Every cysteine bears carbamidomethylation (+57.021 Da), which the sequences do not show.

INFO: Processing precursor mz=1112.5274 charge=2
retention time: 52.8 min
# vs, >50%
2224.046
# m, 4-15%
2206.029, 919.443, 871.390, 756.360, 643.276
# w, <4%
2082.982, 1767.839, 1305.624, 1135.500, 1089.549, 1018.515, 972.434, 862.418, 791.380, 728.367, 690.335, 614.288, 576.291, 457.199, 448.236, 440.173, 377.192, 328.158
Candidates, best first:
* AAGQEWLDTYAVGATNGAATEK (prob. 99%)
Theoretical neutral mass: 2223.0444 Da | Backbone bonds with an ion: 15 of 21 | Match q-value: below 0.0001 | Measured neutral mass: 2223.040 Da | Order not shown by the fragments: A1-Q4, G17-A18, T20-K22
Annotation:
377.192,y3 +TEK
448.236,y4 +A
576.291,y6 +GA
690.335,y7 +N
791.380,y8 +T
862.418,y9 +A
919.443,y10 +G
1018.515,y11 +V
1089.549,y12 +A
1767.839,y17
328.158,b4
457.199,b5 +E
643.276,b6 +W
756.360,b7 +L
871.390,b8 +D
972.434,b9 +T
1135.500,b10 +Y
1305.624,b12 +AV
440.173,b5-17
728.367,a7

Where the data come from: The protease here was trypsin.